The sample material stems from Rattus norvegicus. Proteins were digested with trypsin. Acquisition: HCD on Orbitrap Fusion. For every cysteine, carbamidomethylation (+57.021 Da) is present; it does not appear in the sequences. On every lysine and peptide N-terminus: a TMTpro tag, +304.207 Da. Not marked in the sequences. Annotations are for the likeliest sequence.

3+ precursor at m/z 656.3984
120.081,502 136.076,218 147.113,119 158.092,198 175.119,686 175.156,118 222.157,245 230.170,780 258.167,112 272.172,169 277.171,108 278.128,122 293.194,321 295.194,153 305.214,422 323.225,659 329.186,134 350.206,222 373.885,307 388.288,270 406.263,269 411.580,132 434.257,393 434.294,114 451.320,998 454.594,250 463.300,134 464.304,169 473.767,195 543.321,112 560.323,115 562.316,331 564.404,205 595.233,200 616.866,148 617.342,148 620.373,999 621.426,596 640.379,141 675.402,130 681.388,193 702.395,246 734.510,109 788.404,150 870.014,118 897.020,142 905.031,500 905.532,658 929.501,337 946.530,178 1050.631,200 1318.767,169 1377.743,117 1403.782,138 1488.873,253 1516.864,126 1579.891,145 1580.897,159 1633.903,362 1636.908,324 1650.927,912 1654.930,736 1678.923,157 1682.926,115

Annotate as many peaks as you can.
305.214 = cleaved tag | 406.263 = a1+ | 434.257 = b1+ | 434.294 = y1-NH3+ | 451.320 = y1+ | 473.767 = b5++ | 562.316 = b2+ | 564.404 = y2+ | 617.342 = b8++ | 621.426 = y3+ | 675.402 = b3+ | 702.395 = b10++ | 734.510 = y4+ | 929.501 = b5-NH3+ | 946.530 = b5+ | 1403.782 = b10+ | 1488.873 = a11+ | 1516.864 = b11+

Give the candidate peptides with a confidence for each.
EQLRDISSIGLK (prob. 99%)

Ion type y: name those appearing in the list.
y1, y2, y3 and y4.

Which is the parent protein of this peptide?
Cullin-associated NEDD8-dissociated protein 1 (Cand1, P97536), residues 100 to 111.